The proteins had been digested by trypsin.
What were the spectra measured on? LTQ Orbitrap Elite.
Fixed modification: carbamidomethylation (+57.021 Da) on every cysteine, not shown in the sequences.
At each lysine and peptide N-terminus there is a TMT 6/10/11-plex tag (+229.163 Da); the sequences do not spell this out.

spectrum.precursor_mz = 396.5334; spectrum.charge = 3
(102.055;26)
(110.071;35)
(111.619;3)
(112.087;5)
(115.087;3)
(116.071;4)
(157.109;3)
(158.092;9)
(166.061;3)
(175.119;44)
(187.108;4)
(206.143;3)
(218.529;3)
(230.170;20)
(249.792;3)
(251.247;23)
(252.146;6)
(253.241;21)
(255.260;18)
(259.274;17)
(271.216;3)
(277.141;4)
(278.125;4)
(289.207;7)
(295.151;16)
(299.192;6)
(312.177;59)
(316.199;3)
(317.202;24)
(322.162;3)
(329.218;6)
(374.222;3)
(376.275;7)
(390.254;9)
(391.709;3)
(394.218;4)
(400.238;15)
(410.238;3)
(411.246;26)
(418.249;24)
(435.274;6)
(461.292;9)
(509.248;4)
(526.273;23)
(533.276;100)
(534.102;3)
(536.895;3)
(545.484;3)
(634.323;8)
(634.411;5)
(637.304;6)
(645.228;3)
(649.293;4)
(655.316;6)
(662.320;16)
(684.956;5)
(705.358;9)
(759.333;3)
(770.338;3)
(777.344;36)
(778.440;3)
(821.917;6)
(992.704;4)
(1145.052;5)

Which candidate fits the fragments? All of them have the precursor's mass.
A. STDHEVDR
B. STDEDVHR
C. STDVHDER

STDEDVHR, candidate B. b and y ions with a match: 6 for A, 11 for B and 6 for C.

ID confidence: very high
Labelled peaks:
102.055 → immonium E
110.071 → immonium H
112.087 → immonium R-NH3
157.109 → y1-H2O
158.092 → y1-NH3
175.119 → y1
230.170 → tag ion
289.207 → a1
295.151 → y2-NH3
312.177 → y2
317.202 → b1
390.254 → a2
394.218 → y3-NH3
400.238 → b2-H2O
411.246 → y3
418.249 → b2
509.248 → y4-NH3
526.273 → y4
533.276 → b3
634.323 → a4
637.304 → y5-H2O
655.316 → y5
662.320 → b4
759.333 → b5-H2O
770.338 → y6
777.344 → b5